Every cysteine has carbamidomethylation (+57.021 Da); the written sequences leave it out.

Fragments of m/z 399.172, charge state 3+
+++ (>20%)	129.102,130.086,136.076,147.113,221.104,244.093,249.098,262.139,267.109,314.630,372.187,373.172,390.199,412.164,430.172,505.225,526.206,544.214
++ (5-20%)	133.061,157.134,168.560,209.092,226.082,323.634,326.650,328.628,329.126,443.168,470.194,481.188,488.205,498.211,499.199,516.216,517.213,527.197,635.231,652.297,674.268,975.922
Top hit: EHYNFDQDK
Assignment confidence: 0.99
PTMs: none | Chemical formula: C52H70N14O19 | Matched intensity: 74% | Cleavages seen: 7 of 8 | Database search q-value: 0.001 | Species: Hypsibius exemplaris | Measured neutral mass: 1194.494 Da | Stretches of unproven order: E1-H2
Ion assignments:
- 147.113: y1
- 262.139: y2
- 390.199: y3
- 505.225: y4
- 652.297: y5
- 326.650: y5++
- 267.109: b2
- 430.172: b3
- 544.214: b4
- 129.102: y1-H2O
- 130.086: y1-NH3
- 372.187: y3-H2O
- 373.172: y3-NH3
- 249.098: b2-H2O
- 412.164: b3-H2O
- 526.206: b4-H2O
- 516.216: a4
- 244.093: int. DQ
- 136.076: Imm-Y

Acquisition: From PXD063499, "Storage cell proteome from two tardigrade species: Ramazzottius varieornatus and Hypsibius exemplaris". Organisms in this study: Ramazzottius varieornatus and Hypsibius exemplaris. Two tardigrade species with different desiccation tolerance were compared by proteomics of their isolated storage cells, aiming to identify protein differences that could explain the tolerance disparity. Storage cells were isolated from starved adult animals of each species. Storage cells from 100 starved adults per replicate isolated in HBSS, filtered (35 µm), processed with iST kit (lysis, trypsin digestion); nanoLC C18 120 min gradient, Orbitrap Exploris 480 with FAIMS (CV -45/-60), DDA HCD. The enzyme used for digestion was trypsin. Mass spectrometer: Orbitrap Exploris 480. Fragmentation method: HCD.